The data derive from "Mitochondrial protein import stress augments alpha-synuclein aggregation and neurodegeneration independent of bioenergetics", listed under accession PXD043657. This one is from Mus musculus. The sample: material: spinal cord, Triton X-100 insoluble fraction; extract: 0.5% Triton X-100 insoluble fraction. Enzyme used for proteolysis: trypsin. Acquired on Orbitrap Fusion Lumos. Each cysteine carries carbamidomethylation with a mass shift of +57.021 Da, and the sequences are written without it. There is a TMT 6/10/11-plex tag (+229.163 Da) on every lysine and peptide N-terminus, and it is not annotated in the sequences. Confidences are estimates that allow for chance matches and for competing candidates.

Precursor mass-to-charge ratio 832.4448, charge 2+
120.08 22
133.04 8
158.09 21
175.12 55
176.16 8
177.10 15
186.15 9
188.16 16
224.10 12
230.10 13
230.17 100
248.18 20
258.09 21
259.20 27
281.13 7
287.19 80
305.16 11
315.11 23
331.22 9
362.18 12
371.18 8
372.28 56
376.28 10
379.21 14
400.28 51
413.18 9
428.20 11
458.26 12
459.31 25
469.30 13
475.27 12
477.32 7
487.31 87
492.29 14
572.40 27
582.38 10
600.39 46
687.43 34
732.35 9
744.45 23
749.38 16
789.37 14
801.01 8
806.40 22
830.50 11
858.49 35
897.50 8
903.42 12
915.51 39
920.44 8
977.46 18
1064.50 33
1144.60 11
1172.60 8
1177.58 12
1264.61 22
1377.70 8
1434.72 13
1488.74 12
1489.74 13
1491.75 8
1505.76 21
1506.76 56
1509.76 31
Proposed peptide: GLSISGNGPCLGFR
Reliability: 0.99
Modifications: only the fixed ones; Theoretical neutral mass: 1662.8715 Da; Error: +2.2 ppm; Explained intensity: 79%; Bonds covered: 11 of 13; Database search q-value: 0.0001; From protein: Long-chain-fatty-acid--CoA ligase 6 (Acsl6, Q91WC3); Organism: Mus musculus; Neutral mass: 1662.875 Da
Identified fragments:
y1: 175.12
y3: 379.21
y4: 492.29
y6: 749.38
y7: 806.40
y8: 920.44
y9: 977.46
y10: 1064.50
y11: 1177.58
y12: 1264.61
y13: 1377.70
b1: 287.19
b2: 400.28
b3: 487.31
b4: 600.39
b5: 687.43
b6: 744.45
b7: 858.49
b8: 915.51
b10: 1172.60
y1-NH3: 158.09
y2-NH3: 305.16
y3-NH3: 362.18
y4-NH3: 475.27
y6-NH3: 732.35
y7-NH3: 789.37
y8-NH3: 903.42
b3-H2O: 469.30
b4-H2O: 582.38
b8-H2O: 897.50
a1: 259.20
a2: 372.28
a3: 459.31
a4: 572.40
a7: 830.50
a10: 1144.60
internal PC-CO: 230.10
internal PC: 258.09
internal GPC: 315.11
internal PCL: 371.18
internal GPCL: 428.20
imm(F): 120.08
imm(C(cam)): 133.04
intact tag: 230.17